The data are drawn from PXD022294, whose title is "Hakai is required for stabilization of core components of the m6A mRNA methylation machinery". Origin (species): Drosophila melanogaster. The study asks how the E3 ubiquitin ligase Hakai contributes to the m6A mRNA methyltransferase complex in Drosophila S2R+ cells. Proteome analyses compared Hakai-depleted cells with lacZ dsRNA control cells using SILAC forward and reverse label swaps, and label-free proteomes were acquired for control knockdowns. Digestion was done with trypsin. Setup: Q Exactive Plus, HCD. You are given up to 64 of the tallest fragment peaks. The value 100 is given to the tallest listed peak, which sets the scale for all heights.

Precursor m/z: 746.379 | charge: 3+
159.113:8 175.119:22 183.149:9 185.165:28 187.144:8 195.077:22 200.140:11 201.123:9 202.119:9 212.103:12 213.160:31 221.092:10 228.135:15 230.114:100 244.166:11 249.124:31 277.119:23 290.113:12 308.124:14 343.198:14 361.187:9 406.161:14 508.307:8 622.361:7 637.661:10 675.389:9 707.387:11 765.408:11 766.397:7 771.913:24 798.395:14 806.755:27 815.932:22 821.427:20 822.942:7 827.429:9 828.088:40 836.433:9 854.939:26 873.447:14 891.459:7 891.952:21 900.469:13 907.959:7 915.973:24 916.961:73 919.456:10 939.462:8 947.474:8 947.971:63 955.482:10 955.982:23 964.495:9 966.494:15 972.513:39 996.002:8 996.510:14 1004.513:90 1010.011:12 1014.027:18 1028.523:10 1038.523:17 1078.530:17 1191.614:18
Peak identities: 175.119 -> y1 +R, 707.387 -> y6, 821.427 -> y7 +N, 1078.530 -> y9 +EQ, 1191.614 -> y10 +L, 798.395 -> y13++ +M[+15.9949]EK, 854.939 -> y14++ +L, 919.456 -> y15++ +E, 947.971 -> y16++ +G, 1004.513 -> y17++ +L, 230.114 -> b2 +TQ, 343.198 -> b3 +L, 766.397 -> y13-CH4SO++, 822.942 -> y14-CH4SO++, 915.973 -> y16-CH4SO++, 939.462 -> y16-NH3++, 972.513 -> y17-CH4SO++, 996.002 -> y17-NH3++, 212.103 -> b2-H2O, 202.119 -> a2, 996.510 -> y17-NH3++ 13C
Rank 1: TQLGELM[+15.9949]EKLEQNGTNFIR, 99%
PTMs: oxidation on M7 | Cleavages seen: 10 of 18 | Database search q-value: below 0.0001 | Source protein: Myosin heavy chain 95F (jar, Q01989) | Residues: 644-662 | Precursor neutral mass: 2236.115 Da | Order taken from the database: T1-Q2, M7-K9, E11-Q12, G14-I18